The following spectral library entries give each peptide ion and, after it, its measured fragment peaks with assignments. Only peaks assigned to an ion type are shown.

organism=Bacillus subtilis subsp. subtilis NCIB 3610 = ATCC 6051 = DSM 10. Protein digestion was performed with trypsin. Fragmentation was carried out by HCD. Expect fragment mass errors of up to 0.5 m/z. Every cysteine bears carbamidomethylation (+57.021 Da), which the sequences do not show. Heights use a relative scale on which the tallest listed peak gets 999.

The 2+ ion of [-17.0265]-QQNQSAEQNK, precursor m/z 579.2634
211.99 219 a2
240.03 785 b2
243.15 531 y2-H2O
261.14 911 y2
354.05 626 b3
371.20 673 y3-H2O
389.16 396 y3
454.14 214 a4
482.17 621 b4
483.25 231 b4 13C
518.15 637 y4
519.03 261 y4 13C
589.23 708 y5
676.19 999 y6
677.24 418 y6 13C
787.32 265 y7-NH3
Assignment confidence: 99%